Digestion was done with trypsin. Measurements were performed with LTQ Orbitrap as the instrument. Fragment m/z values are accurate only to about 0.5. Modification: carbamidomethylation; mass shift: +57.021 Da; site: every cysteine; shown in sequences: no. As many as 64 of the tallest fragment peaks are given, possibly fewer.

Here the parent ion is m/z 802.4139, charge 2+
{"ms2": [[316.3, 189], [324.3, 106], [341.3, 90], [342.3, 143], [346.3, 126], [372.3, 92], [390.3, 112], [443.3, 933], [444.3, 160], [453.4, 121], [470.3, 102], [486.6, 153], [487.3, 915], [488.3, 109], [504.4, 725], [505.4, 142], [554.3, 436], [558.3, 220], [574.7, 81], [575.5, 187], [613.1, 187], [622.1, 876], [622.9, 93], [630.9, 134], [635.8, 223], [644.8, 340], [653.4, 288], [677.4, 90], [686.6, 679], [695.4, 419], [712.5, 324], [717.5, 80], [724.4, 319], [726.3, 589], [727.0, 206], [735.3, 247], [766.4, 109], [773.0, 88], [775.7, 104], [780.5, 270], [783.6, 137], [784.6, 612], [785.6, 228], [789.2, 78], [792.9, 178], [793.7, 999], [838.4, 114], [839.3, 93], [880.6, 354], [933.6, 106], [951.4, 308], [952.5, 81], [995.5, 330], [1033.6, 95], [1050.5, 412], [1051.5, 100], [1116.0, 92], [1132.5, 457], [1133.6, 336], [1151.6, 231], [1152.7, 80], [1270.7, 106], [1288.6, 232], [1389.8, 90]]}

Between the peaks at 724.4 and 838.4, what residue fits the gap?
gap=114.0; residue=asparagine (N); residue mass=114.0

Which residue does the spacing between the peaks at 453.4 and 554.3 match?
Gap: 100.9 | Match: threonine (T) | Residue mass: 101.0

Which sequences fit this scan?
TLEQHDNIVTHYK(+6.02)
Chance of being right: 99%

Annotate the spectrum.
316.3,y2 or a3
453.4,y3
554.3,y4
630.9,y10(2+)
644.8,b11(2+)
653.4,y5
695.4,y11(2+)
717.5,b12-H2O(2+)
724.4,b6
726.3,b12(2+)
766.4,y6
793.7,p-H2O(2+)
838.4,b7
880.6,y7
951.4,b8
952.5,b8 iso1
995.5,y8
1033.6,b9-NH3
1050.5,b9
1051.5,b9 iso1
1132.5,y9
1133.6,y9 iso1
1151.6,b10
1152.7,b10 iso1
1270.7,b11-H2O
1288.6,b11
1389.8,y11

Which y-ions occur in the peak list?
y3, y4, y5, y6, y7, y8, y9, y10 and y11.

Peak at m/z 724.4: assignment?
The peak at m/z 724.4 comes from b6, that is, the first 6 residues (TLEQHD), charge 1+.